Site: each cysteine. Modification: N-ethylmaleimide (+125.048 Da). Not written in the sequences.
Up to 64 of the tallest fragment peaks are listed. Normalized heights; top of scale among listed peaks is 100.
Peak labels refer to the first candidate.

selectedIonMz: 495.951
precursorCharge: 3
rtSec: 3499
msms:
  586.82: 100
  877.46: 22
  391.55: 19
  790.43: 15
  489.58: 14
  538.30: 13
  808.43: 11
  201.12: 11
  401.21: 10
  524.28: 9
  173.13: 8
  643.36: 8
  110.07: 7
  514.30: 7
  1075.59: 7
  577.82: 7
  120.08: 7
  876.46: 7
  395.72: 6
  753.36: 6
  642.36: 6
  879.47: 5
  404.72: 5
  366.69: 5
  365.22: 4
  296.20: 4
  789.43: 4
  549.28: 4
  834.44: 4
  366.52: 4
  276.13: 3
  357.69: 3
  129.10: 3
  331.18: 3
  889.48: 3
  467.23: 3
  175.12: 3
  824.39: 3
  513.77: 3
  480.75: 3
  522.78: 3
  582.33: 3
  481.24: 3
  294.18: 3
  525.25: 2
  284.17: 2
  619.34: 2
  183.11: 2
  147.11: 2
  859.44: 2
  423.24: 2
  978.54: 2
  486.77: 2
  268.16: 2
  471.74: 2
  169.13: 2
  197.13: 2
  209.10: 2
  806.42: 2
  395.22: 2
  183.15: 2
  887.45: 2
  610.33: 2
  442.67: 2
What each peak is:
m/z 147.11: y1 +K
m/z 284.17: y2 +H
m/z 582.33: y5 +GLQ
m/z 808.43: y7 +PE
m/z 404.72: y7^2
m/z 879.47: y8 +A
m/z 978.54: y9 +V
m/z 1075.59: y10 +P
m/z 538.30: y10^2
m/z 586.82: y11^2 +P
m/z 391.55: y11^3
m/z 643.36: y12^2 +I
m/z 201.12: b2 +LS
m/z 129.10: y1-H2O
m/z 790.43: y7-H2O
m/z 395.72: y7-H2O^2
m/z 577.82: y11-H2O^2
m/z 183.11: b2-H2O
m/z 296.20: b3-H2O
m/z 173.13: a2
m/z 169.13: internal PV-CO
m/z 197.13: internal PV
m/z 268.16: internal PVA
m/z 294.18: internal PPV
m/z 365.22: internal PPVA
m/z 110.07: Imm-H
Peptide candidates: {"LSIPPVAPEGLQHK": 0.99}
Modifications: none
Theoretical neutral mass: 1484.8351 Da
Bonds covered: 9 of 13
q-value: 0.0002
Measured neutral mass: 1484.831 Da
Termini: one end was not made by the enzyme
Order taken from the database: L1-S2, P8-E9, G10-Q12

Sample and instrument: The study covers Yarrowia lipolytica and Rhodotorula toruloides. The sample: strain: IFO0880; material: cells; method: label-free data-dependent acquisition, Orbitrap Fusion Lumos. Digestion protease: trypsin. MS/MS fragmentation: HCD.